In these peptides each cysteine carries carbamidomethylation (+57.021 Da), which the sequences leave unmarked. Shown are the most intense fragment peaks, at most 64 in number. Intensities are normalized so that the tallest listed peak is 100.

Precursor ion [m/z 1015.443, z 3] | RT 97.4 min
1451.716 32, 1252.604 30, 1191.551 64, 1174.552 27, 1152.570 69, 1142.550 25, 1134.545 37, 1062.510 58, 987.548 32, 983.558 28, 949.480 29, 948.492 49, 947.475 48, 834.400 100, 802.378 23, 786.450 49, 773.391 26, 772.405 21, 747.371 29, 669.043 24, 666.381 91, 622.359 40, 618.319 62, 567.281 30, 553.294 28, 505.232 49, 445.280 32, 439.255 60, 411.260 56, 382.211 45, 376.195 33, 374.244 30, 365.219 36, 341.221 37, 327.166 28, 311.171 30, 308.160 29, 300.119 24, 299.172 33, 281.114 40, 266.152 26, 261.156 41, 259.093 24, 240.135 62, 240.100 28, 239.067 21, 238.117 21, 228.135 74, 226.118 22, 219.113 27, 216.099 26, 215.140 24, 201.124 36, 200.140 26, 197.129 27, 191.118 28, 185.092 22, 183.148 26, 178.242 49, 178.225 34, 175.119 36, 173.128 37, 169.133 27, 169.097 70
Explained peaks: [(175.119, "y1 +R"), (376.195, "y3 +SN"), (505.232, "y4 +E"), (618.319, "y5 +I"), (747.371, "y6 +E"), (834.400, "y7 +S"), (947.475, "y8 +I"), (1062.510, "y9 +D"), (1191.551, "y10 +E"), (439.255, "b4"), (553.294, "b5 +N"), (666.381, "b6 +I"), (308.160, "b3-H2O"), (185.092, "a2"), (411.260, "a4"), (299.172, "int(ALN)"), (341.221, "int(LIN)")]
Candidate sequences: {"[Gln->pyro-Glu]-QTLINIPALNDS[Phospho]DS[Phospho]EVEDISEIESNR": "90%"}
Mods: cyclisation to pyroglutamate on the N-terminus, phosphorylation on S12 and phosphorylation on S14
Calculated mass: 3043.2948 Da
Intensity explained: 34%
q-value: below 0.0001
Protein match: Tight junction protein 2 (Tjp2, Q9Z0U1)
Protein positions: 367-392
Measured neutral mass: 3043.307 Da

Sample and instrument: Sample origin: Mus musculus. Conditions of this sample: strain: C57; material: sensorimotor cortex homogenate; treatment: monomeric alpha-synuclein (control); time: 3 months post-injection; extract: phosphopeptide enrichment (PolyMAC). Digest: trypsin. Spectra were acquired by HCD fragmentation; the instrument was Orbitrap Fusion Lumos.